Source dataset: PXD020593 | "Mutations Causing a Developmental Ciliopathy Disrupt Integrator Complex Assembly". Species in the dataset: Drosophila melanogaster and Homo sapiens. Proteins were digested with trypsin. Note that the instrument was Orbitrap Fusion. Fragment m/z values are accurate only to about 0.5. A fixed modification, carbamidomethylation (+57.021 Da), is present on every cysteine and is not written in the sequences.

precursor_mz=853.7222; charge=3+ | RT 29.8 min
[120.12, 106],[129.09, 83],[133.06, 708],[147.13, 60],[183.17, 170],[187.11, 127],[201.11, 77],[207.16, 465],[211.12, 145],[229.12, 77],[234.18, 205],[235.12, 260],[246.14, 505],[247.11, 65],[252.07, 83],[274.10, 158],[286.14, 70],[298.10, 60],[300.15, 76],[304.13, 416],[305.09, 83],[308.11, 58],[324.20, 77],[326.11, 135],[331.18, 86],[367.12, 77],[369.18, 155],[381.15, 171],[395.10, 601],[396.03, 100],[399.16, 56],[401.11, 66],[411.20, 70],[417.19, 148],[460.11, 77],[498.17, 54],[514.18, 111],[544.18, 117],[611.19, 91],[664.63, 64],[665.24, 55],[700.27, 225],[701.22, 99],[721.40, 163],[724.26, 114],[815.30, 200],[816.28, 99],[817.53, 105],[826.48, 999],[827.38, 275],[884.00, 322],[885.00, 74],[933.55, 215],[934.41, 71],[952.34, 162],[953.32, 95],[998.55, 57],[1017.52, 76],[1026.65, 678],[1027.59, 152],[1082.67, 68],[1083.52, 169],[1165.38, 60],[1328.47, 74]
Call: SFCIGEVDPIISCEHN(deam)GVYFSK
Assignment confidence: secure
Elemental formula: C113H167N27O37S2 | Calculated mass: 2558.1458 Da | Explained intensity: 53% | Species: Drosophila melanogaster | Neutral mass: 2558.145 Da | Stretches of unproven order: S1-F2, G5-E6, P9-I10, S12-E14, G17-V18
Identified fragments:
- 120.12: imm. F
- 129.09: y1-18
- 147.13: y1
- 207.16: a2
- 234.18: y2
- 235.12: b2
- 367.12: a3
- 381.15: y3
- 395.10: b3
- 396.03: b3 isotope
- 544.18: y4
- 664.63: y11^2+
- 700.27: y6
- 701.22: y6 isotope
- 721.40: y12^2+
- 815.30: y7
- 816.28: y7 isotope
- 817.53: y14-18^2+
- 826.48: y14^2+
- 884.00: y15^2+
- 933.55: y16^2+
- 952.34: y8
- 953.32: y8 isotope
- 1017.52: y18-18^2+
- 1026.65: y18^2+
- 1328.47: y11